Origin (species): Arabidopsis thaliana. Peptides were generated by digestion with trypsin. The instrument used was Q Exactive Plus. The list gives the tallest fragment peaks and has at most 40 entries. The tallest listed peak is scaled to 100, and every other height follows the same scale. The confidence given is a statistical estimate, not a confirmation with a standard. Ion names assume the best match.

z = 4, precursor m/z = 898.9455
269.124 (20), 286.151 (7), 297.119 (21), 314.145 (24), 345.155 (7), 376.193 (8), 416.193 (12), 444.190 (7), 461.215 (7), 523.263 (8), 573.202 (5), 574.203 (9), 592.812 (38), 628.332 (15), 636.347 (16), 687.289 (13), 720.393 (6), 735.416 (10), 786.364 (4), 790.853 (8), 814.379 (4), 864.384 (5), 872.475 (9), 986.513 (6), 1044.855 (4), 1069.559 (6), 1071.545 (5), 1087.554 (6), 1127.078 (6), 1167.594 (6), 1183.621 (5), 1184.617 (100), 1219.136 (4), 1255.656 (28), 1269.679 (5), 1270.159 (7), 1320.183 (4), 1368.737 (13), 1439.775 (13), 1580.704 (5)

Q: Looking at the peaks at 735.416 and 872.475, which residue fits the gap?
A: Gap: 137.059 | Match: histidine (H) | Residue mass: 137.059

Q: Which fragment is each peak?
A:
- a4, 286.151
- b4-NH3, 297.119
- b4, 314.145
- y3, 376.193
- b5-NH3, 444.190
- b5, 461.215
- y4, 523.263
- y10^2, 592.812
- y11^2, 628.332
- y5, 636.347
- y13^2, 720.393
- y6, 735.416
- y7, 872.475
- y8, 986.513
- y29^3, 1044.855
- y19^2, 1069.559
- y20^2, 1127.078
- y10-NH3, 1167.594
- y21^2, 1183.621
- y10, 1184.617
- y22^2, 1219.136
- y11, 1255.656
- y24^2, 1320.183
- y12, 1368.737
- y13, 1439.775

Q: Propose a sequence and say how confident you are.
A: GNAAFSSGDFTTAIN(deam)HFTEAIALAPTNHVLFSNR
Probability: 0.95
Other candidates: none found